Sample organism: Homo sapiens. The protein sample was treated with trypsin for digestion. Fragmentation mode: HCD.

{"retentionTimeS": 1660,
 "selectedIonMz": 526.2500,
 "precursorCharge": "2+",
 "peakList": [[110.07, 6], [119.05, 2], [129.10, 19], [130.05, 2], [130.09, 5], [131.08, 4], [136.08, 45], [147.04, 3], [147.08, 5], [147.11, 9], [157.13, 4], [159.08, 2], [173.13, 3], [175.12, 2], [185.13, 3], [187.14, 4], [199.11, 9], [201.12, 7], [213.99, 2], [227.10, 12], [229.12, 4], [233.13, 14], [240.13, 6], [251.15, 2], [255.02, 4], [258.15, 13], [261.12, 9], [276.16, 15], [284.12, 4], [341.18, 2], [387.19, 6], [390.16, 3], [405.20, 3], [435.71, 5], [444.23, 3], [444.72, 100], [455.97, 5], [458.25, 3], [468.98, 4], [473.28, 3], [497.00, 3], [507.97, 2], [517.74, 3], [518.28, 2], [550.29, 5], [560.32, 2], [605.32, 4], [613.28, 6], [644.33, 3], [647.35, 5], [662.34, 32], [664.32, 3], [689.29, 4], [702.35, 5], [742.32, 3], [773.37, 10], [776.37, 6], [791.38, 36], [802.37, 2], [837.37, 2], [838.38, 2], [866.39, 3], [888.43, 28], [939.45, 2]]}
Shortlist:
1) YPEGSLQ[+0.9840]EK (prob. 99%)
Monoisotopic mass: 1050.4870 Da; Matched intensity: 76%; Residues the ladder does not order: none
Fragment ions: 444.72 (y8(2+)), 136.08 (imm Y), 791.38 (y7), 662.34 (y6), 888.43 (y8), 129.10 (y1-18), 276.16 (y2), 233.13 (a2), 258.15 (y2-18), 227.10 (int. PE), 773.37 (y7-18), 261.12 (b2), 199.11 (int. PE-28), 147.11 (y1), 201.12 (int. SL), 387.19 (y3-18), 613.28 (int. PEGSLQ[+0.9840]), 435.71 (y8-18(2+)), 130.09 (y1-17), 605.32 (y5), 284.12 (int. PEG), 405.20 (y3), 517.74 (precursor-17(2+)), 390.16 (b3), 173.13 (int. SL-28), 644.33 (y6-18), 518.28 (y4)